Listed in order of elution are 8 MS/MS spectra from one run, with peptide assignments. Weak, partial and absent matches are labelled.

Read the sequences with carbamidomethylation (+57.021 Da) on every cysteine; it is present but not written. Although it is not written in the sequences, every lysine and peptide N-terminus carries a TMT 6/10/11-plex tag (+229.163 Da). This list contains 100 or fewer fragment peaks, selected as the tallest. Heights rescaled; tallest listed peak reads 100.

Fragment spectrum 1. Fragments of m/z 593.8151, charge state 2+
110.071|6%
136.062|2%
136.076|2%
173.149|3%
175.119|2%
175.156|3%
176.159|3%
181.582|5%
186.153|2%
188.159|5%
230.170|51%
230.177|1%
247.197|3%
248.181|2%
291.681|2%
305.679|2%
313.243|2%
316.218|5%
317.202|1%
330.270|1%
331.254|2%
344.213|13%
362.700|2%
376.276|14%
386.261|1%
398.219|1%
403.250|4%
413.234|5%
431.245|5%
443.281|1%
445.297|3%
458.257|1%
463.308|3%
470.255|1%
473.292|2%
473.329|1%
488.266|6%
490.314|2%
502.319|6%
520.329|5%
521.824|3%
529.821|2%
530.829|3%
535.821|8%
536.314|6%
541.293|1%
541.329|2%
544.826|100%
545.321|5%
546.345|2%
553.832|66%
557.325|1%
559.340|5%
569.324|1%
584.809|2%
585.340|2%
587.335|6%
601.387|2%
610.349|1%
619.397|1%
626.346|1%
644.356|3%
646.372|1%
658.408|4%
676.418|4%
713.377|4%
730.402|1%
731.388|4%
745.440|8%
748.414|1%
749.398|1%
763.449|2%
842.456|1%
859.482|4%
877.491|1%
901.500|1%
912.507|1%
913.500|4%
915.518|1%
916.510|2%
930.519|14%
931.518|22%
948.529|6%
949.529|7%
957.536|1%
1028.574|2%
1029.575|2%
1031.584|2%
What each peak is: 376.276 is y1 +K | 344.213 is b1 +N | 431.245 is b2 +S | 488.266 is b3 +G | 587.335 is b4 +V | 644.356 is b5 +G | 445.297 is y2-H3PO4 | 502.319 is y3-H3PO4 | 601.387 is y4-H3PO4 | 658.408 is y5-H3PO4 | 745.440 is y6-H3PO4 | 413.234 is b2-H2O | 470.255 is b3-H2O | 569.324 is b4-H2O | 626.346 is b5-H2O | 713.377 is b6-H3PO4 | 316.218 is a1 | 403.250 is a2 | 559.340 is a4 | 544.826 is parent-H3PO4^2+ | 584.809 is parent-H2O^2+ | 230.170 is intact tag
Best hit: NSGVGS(ph)K [tentative, 50%]; alternatively NS(ph)GVGSK [tentative, 50%]
The doubt is over which residue is modified.

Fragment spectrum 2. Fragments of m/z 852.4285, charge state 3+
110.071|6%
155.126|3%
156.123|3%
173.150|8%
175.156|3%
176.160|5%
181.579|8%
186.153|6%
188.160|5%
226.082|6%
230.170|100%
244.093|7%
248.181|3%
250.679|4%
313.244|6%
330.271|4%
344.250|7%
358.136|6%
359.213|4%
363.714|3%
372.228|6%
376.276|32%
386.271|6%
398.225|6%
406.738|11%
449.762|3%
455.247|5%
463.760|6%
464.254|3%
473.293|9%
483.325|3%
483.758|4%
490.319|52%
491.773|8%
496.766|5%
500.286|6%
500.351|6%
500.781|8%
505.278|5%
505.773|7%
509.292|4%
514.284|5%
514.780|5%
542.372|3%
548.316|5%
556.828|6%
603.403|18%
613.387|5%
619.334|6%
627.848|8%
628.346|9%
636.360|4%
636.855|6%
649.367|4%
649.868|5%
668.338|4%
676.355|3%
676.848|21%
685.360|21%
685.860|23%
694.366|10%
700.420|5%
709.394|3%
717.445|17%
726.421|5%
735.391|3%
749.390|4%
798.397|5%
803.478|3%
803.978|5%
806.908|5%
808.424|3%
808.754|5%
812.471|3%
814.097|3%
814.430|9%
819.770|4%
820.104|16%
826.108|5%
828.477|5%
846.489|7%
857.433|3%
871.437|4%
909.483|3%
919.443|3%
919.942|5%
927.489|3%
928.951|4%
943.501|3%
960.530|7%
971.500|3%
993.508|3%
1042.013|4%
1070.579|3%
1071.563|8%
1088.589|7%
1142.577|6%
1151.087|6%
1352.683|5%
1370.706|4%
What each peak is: 376.276 is y1 +K | 490.319 is y2 +N | 603.403 is y3 +I | 717.445 is y4 +N | 846.489 is y5 +E | 960.530 is y6 +N | 1088.589 is y7 +Q | 386.271 is b1 +R | 542.372 is b2 +R | 372.228 is b4^2+ +SN | 473.293 is y2-NH3 | 700.420 is y4-NH3 | 828.477 is y5-H2O | 943.501 is y6-NH3 | 1070.579 is y7-H2O | 1071.563 is y7-NH3 | 726.421 is b4-NH3 | 363.714 is b4-NH3^2+ | 812.471 is b5-H3PO4 | 406.738 is b5-H3PO4^2+ | 463.760 is b6-H3PO4^2+ | 514.284 is b7-H3PO4^2+ | 627.848 is b9-H3PO4^2+ | 685.360 is b10-H3PO4^2+ | 749.390 is b11-H3PO4^2+ | 819.770 is parent-H3PO4^3+ | 358.136 is internal NDQ | 230.170 is intact tag | 514.780 is b7-H3PO4^2+ 13C | 628.346 is b9-H3PO4^2+ 13C | 685.860 is b10-H3PO4^2+ 13C
Best hit: RRSNS(ph)NTINDQNENINK [firm, 98%]

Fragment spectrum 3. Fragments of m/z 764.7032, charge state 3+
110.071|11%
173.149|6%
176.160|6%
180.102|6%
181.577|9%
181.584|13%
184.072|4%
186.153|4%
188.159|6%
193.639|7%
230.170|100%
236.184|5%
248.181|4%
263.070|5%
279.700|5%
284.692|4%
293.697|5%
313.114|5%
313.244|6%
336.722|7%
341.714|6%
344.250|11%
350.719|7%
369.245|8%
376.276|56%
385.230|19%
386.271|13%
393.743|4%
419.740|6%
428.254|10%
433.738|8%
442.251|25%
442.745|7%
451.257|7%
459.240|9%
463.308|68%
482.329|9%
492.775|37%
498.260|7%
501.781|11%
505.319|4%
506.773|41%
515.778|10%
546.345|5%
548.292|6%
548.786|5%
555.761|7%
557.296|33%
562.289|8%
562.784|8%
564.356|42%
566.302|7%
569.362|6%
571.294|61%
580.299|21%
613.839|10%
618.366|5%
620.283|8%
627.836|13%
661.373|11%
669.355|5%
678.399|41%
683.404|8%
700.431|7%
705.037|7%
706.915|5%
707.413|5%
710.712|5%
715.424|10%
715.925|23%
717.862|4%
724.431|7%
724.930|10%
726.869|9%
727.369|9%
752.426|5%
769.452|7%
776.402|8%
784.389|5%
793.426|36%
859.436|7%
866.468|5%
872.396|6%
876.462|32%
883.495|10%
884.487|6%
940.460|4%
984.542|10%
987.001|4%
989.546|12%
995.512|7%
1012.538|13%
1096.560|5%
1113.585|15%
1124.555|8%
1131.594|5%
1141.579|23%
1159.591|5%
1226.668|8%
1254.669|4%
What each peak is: 376.276 is y1 +K | 463.308 is y2 +S | 564.356 is y3 +T | 678.399 is y4 +N | 793.426 is y5 +D | 940.460 is y6 +M(ox) | 386.271 is b1 +R | 193.639 is b1^2+ | 293.697 is b3^2+ +LS | 700.431 is b4 +N | 350.719 is b4^2+ | 555.761 is b7^2+ +S(ph)NE | 620.283 is b8^2+ +E | 546.345 is y3-H2O | 661.373 is y4-NH3 | 776.402 is y5-NH3 | 876.462 is y6-CH4SO | 989.546 is y7-CH4SO | 482.329 is b2-NH3 | 569.362 is b3-NH3 | 284.692 is b3-H2O^2+ | 683.404 is b4-NH3 | 341.714 is b4-H2O^2+ | 769.452 is b5-H3PO4 | 385.230 is b5-H3PO4^2+ | 883.495 is b6-H3PO4 | 442.251 is b6-H3PO4^2+ | 1012.538 is b7-H3PO4 | 506.773 is b7-H3PO4^2+ | 1141.579 is b8-H3PO4 | 571.294 is b8-H3PO4^2+ | 1254.669 is b9-H3PO4 | 627.836 is b9-H3PO4^2+ | 263.070 is internal M(ox)D | 230.170 is intact tag
Best hit: RLSNS(ph)NEELM(ox)DNTSK [firm, 99%]

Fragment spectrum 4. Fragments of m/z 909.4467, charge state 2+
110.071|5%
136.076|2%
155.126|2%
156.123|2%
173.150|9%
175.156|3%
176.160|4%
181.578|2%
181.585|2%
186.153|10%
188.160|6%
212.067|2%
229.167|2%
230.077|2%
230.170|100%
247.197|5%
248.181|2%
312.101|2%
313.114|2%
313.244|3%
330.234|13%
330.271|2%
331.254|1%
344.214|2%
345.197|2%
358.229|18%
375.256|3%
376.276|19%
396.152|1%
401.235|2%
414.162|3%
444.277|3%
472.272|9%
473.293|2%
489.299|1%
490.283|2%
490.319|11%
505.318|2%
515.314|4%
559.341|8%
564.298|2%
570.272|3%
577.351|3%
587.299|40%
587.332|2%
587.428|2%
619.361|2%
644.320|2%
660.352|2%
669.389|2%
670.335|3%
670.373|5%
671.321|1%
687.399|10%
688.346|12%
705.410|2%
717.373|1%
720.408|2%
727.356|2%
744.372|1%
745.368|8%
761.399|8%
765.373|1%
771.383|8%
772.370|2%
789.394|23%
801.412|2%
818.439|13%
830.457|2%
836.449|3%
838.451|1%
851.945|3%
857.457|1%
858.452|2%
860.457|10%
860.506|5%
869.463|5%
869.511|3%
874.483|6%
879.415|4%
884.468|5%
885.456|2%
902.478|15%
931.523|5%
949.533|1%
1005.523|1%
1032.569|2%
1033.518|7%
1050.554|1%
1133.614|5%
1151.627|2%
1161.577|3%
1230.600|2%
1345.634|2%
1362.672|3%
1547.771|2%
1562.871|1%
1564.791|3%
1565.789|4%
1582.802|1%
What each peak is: 376.276 is y1 +K | 490.319 is y2 +N | 358.229 is b1 +Q | 472.272 is b2 +N | 587.299 is b3 +D | 688.346 is b4 +T | 789.394 is b5 +T | 902.478 is b6 +I | 1033.518 is b7 +M | 1161.577 is b8 +Q | 473.293 is y2-NH3 | 559.341 is y3-H3PO4 | 687.399 is y4-H3PO4 | 818.439 is y5-H3PO4 | 931.523 is y6-H3PO4 | 1032.569 is y7-H3PO4 | 1133.614 is y8-H3PO4 | 570.272 is b3-NH3 | 670.335 is b4-H2O | 671.321 is b4-NH3 | 771.383 is b5-H2O | 772.370 is b5-NH3 | 884.468 is b6-H2O | 885.456 is b6-NH3 | 1230.600 is b9-H3PO4 | 330.234 is a1 | 444.277 is a2 | 660.352 is a4 | 761.399 is a5 | 874.483 is a6 | 1005.523 is a7 | 860.457 is parent-H3PO4^2+ | 230.077 is internal ND | 230.170 is intact tag
Best hit: QNDTTIMQS(ph)NK [firm, 99%]

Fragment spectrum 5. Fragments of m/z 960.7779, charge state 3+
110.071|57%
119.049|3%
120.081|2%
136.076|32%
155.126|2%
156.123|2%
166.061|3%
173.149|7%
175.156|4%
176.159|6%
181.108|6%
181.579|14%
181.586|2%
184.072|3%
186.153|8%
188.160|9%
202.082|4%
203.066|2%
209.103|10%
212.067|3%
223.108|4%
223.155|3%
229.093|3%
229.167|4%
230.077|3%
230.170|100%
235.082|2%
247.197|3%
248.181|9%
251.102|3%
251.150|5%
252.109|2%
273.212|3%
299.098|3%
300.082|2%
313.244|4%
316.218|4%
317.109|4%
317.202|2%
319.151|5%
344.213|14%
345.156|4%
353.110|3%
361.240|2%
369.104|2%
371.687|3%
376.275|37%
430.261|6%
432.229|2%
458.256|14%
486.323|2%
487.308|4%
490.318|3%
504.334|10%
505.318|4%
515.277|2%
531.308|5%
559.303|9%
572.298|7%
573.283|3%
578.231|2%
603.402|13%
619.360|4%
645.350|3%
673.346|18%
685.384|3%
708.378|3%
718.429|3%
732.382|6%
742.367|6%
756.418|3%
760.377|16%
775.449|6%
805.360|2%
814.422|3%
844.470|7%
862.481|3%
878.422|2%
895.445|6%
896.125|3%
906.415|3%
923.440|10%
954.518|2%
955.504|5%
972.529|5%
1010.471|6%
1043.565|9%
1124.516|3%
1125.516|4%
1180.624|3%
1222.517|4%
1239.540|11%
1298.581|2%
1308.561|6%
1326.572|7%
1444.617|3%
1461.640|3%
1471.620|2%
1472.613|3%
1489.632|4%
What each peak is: 376.275 is y1 +K | 504.334 is y2 +Q | 603.402 is y3 +V | 718.429 is y4 +D | 775.449 is y5 +G | 344.213 is b1 +N | 458.256 is b2 +N | 559.303 is b3 +T | 673.346 is b4 +N | 760.377 is b5 +S | 923.440 is b6 +Y | 1010.471 is b7 +S | 1124.516 is b8 +N | 1239.540 is b9 +D | 1326.572 is b10 +S | 1489.632 is b11 +Y | 486.323 is y2-H2O | 487.308 is y2-NH3 | 844.470 is y6-H3PO4 | 972.529 is y7-H3PO4 | 1043.565 is y8-H3PO4 | 1180.624 is y9-H3PO4 | 742.367 is b5-H2O | 906.415 is b6-NH3 | 1222.517 is b9-NH3 | 1308.561 is b10-H2O | 1471.620 is b11-H2O | 1472.613 is b11-NH3 | 316.218 is a1 | 430.261 is a2 | 531.308 is a3 | 645.350 is a4 | 732.382 is a5 | 895.445 is a6 | 1298.581 is a10 | 1461.640 is a11 | 181.108 is internal HA-CO | 184.072 is internal NS-H2O | 202.082 is internal NS | 203.066 is internal DS | 209.103 is internal HA | 223.108 is internal SY-CO | 223.155 is internal LH-CO | 230.077 is internal ND | 251.102 is internal SY | 251.150 is internal LH | 299.098 is internal SND-H2O | 317.109 is internal SND | 110.071 is Imm-H | 136.076 is Imm-Y | 230.170 is intact tag | 1125.516 is b8 13C
Best hit: NNTNSYSNDSYLHAQS(ph)GDVQK [firm, 99%]

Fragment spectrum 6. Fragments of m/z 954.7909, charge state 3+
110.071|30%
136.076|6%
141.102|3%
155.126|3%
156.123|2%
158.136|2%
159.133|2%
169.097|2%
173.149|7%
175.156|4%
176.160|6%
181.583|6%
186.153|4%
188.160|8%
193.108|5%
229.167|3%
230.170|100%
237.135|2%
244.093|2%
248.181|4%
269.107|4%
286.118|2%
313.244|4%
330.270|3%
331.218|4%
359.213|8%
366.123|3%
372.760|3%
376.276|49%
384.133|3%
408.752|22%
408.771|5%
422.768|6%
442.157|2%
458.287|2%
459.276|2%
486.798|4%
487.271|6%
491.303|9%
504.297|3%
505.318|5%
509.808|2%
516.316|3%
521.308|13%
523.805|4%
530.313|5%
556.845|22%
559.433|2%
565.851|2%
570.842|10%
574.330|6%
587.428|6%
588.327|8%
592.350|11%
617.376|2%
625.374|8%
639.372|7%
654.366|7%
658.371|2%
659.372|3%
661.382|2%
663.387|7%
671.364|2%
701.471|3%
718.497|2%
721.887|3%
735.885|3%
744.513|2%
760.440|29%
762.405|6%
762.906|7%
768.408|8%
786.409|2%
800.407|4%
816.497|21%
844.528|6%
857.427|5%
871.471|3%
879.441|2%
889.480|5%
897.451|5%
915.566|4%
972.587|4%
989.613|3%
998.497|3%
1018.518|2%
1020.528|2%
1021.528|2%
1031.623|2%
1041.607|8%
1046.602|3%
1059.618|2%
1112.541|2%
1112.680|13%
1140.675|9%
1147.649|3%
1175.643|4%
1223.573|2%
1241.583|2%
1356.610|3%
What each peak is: 376.276 is y1 +K | 491.303 is y2 +D | 654.366 is y3 +Y | 768.408 is y4 +N | 897.451 is y5 +E | 998.497 is y6 +T | 1112.541 is y7 +N | 1241.583 is y8 +E | 1356.610 is y9 +D | 587.428 is b1 +K | 701.471 is b2 +N | 816.497 is b3 +D | 408.752 is b3^2+ | 915.566 is b4 +V | 458.287 is b4^2+ | 972.587 is b5 +G | 486.798 is b5^2+ | 879.441 is y5-H2O | 1223.573 is y8-H2O | 1041.607 is b6-H3PO4 | 521.308 is b6-H3PO4^2+ | 1140.675 is b7-H3PO4 | 570.842 is b7-H3PO4^2+ | 639.372 is b8-H3PO4^2+ | 762.405 is b10-H3PO4^2+ | 559.433 is a1 | 384.133 is internal HMD | 110.071 is Imm-H | 136.076 is Imm-Y | 230.170 is intact tag | 762.906 is b10-H3PO4^2+ 13C
Best hit: KNDVGS(ph)VHMDENTENYDK [firm, 99%]

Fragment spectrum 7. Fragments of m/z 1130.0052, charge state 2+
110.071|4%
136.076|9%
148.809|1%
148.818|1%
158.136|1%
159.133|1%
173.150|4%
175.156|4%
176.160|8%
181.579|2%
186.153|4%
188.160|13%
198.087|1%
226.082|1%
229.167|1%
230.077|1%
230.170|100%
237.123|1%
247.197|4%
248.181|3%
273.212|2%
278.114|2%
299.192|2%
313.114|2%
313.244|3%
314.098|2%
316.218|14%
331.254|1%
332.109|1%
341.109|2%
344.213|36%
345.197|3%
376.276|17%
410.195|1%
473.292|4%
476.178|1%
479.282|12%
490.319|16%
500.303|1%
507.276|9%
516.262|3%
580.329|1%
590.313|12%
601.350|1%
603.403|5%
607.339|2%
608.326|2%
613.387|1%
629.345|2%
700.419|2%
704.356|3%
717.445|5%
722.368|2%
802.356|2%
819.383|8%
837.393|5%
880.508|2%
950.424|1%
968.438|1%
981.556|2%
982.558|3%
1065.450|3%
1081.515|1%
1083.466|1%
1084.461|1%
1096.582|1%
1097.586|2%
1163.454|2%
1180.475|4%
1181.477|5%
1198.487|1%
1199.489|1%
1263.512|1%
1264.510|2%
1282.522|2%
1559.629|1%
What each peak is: 376.276 is y1 +K | 490.319 is y2 +N | 603.403 is y3 +I | 717.445 is y4 +N | 880.508 is y5 +Y | 344.213 is b1 +N | 507.276 is b2 +Y | 608.326 is b3 +T | 722.368 is b4 +N | 837.393 is b5 +D | 968.438 is b6 +M | 1083.466 is b7 +D | 1198.487 is b8 +D | 473.292 is y2-NH3 | 700.419 is y4-NH3 | 590.313 is b3-H2O | 704.356 is b4-H2O | 819.383 is b5-H2O | 950.424 is b6-H2O | 1065.450 is b7-H2O | 1180.475 is b8-H2O | 316.218 is a1 | 479.282 is a2 | 580.329 is a3 | 230.077 is internal ND | 278.114 is internal YN | 136.076 is Imm-Y | 230.170 is intact tag | 1084.461 is b7 13C | 1181.477 is b8-H2O 13C | 1199.489 is b8 13C
Best hit: NYTNDMDDT(ph)YNINK [fair, 75%]; alternatively NYT(ph)NDMDDTYNINK [speculative, 20%]
The doubt is over which residue is modified.

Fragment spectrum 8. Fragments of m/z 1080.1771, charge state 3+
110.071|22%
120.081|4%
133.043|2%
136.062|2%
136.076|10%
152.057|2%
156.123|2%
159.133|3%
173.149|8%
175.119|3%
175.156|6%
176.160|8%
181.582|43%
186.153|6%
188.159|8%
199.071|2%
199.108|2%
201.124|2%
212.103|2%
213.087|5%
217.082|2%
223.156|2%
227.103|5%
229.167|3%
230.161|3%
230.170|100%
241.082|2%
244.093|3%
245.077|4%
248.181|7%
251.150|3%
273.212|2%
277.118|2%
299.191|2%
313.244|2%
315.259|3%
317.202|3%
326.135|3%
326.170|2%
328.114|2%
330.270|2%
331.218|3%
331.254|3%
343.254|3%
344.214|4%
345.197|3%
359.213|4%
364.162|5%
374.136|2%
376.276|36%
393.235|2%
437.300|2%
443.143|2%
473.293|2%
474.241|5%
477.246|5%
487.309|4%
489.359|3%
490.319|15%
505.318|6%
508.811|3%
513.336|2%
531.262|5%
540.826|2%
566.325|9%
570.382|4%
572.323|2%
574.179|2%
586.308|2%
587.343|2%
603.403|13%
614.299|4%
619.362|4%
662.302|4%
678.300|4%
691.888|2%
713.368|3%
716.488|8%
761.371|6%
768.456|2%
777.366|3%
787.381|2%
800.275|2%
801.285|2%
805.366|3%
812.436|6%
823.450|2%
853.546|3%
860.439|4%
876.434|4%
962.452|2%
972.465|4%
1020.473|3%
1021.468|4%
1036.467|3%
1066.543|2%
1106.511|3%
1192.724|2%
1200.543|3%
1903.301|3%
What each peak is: 376.276 is y1 +K | 490.319 is y2 +N | 603.403 is y3 +I | 716.488 is y4 +L | 853.546 is y5 +H | 1192.724 is y8 +LPE | 359.213 is b1 +E | 474.241 is b2 +D | 531.262 is b3 +G | 678.300 is b4 +M(ox) | 777.366 is b5 +V | 876.434 is b6 +V | 1036.467 is b7 +C | 473.293 is y2-NH3 | 614.299 is b4-CH4SO | 713.368 is b5-CH4SO | 812.436 is b6-CH4SO | 972.465 is b7-CH4SO | 331.218 is a1 | 364.162 is internal PEH | 477.246 is internal LPEH | 110.071 is Imm-H | 133.043 is Imm-C(cam) | 230.170 is intact tag
Best hit: EDGM(ox)VVCPEMS(ph)EEDILPEHLINK [fair, 75%]; alternatively EDGMVVCPEM(ox)S(ph)EEDILPEHLINK [speculative, 25%]
The doubt is over which residue is modified.

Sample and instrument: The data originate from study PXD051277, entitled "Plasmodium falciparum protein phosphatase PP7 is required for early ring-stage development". organism=Plasmodium falciparum 3D7. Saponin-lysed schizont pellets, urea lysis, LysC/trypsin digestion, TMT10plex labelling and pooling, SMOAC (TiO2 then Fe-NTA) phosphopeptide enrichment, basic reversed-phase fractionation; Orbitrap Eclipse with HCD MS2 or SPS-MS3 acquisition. Conditions of this sample: strain: 3D7 DiCre PP7-HA:loxP; material: schizonts (saponin-lysed parasite pellet); medium: RPMI 1640 with Albumax II in human erythrocytes; extract: SMOAC phosphopeptide enrichment, basic reversed-phase fractionation; tmt channels: vehicle (DMSO) vs rapamycin-induced PP7 disruption, 5 each; fraction: fraction 4. Digest: trypsin. How were the spectra acquired? On Orbitrap Eclipse, using HCD.